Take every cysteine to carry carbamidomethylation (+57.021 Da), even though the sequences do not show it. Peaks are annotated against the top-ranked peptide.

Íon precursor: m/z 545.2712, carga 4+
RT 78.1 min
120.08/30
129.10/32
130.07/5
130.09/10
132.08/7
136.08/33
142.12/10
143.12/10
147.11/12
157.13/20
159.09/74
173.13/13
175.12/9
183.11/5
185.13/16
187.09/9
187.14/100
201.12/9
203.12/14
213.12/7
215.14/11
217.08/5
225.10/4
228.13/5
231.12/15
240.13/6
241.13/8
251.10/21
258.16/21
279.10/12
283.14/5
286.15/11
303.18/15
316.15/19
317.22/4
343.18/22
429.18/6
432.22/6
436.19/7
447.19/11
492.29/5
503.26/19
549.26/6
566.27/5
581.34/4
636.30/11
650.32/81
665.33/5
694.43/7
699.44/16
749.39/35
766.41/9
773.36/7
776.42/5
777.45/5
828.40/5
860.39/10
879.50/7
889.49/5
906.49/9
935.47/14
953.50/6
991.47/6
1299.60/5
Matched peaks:
m/z 147.11: y1 +K
m/z 436.19: y3 +CE
m/z 549.26: y4 +L
m/z 636.30: y5 +S
m/z 773.36: y6 +H
m/z 860.39: y7 +S
m/z 1299.60: y10 +YYL
m/z 215.14: b2 +TI
m/z 129.10: y1-H2O
m/z 130.09: y1-NH3
m/z 187.14: a2
m/z 228.13: internal-IGG
m/z 136.08: Imm-Y
Best match: TIGGLSNHVYYLSHSLCEK
Match probability: 90%
Modifications: only the fixed ones; Calculated monoisotopic mass: 2177.0575 Da; Mass error: -0.8 ppm; Matched intensity: 27%; Cleavages seen: 8 of 18; Precursor neutral mass: 2177.056 Da

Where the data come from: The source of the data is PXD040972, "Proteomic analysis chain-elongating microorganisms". Recorded for this sample: organism: Clostridium kluyveri-dominated enrichment culture; material: cell pellet; medium: mineral medium. The enzyme used for digestion was trypsin. Instrument: Q Exactive (fragmentation by HCD).